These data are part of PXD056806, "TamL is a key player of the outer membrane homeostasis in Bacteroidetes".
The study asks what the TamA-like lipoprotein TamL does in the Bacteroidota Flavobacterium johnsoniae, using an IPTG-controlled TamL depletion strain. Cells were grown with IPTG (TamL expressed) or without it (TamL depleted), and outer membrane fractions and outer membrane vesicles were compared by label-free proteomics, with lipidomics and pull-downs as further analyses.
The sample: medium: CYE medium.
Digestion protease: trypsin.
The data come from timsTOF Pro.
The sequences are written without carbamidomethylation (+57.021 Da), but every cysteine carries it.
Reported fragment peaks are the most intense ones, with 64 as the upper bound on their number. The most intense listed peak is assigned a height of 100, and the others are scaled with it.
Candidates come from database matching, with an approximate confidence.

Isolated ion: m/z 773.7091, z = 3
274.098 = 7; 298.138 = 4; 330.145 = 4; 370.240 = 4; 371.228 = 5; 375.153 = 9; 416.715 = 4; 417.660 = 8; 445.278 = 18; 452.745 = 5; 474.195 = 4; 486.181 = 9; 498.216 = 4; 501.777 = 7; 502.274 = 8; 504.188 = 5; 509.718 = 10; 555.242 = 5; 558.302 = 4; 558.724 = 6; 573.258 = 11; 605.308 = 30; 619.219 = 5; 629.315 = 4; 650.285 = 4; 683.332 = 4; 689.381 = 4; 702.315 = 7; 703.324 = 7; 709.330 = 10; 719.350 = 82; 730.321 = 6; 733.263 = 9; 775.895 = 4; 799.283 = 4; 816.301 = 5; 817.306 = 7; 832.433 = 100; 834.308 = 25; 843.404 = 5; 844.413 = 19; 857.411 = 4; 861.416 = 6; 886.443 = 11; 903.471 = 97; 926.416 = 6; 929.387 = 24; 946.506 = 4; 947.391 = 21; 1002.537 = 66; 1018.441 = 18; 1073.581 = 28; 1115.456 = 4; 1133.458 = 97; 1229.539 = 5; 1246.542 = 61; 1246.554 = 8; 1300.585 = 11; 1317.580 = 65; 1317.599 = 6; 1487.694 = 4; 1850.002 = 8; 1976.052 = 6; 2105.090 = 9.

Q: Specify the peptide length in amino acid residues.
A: Its length is 22 residues.

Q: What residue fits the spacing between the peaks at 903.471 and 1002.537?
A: The gap comes to 99.066. The residue that fits is valine (V), residue mass 99.068.

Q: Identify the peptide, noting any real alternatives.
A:
#1 SGETEDNTIADLAVALNCGQIK, 99%

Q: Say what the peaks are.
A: 445.28 (y4+), 605.31 (y5+ +C), 719.35 (y6+ +N), 832.43 (y7+ +L), 416.72 (y7++), 903.47 (y8+ +A), 1002.54 (y9+ +V), 501.78 (y9++), 1073.58 (y10+ +A), 274.10 (b3+ +SGE), 375.15 (b4+ +T), 504.19 (b5+ +E), 619.22 (b6+ +D), 733.26 (b7+ +N), 834.31 (b8+ +T), 947.39 (b9+ +I), 1018.44 (b10+ +A), 1133.46 (b11+ +D), 1246.54 (b12+ +L), 1317.58 (b13+ +A), 1487.69 (b15+ +VA), 371.23 (y3-NH3+), 702.32 (y6-NH3+), 886.44 (y8-NH3+), 486.18 (b5-H2O+), 816.30 (b8-H2O+), 929.39 (b9-H2O+), 1115.46 (b11-H2O+), 502.27 (y9++ iso1)

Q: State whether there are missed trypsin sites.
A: Zero missed sites.

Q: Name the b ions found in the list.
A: b3, b4, b5, b6, b7, b8, b9, b10, b11, b12, b13 and b15.

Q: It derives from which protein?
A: Enolase (eno, A5FN12), residues 371 to 392.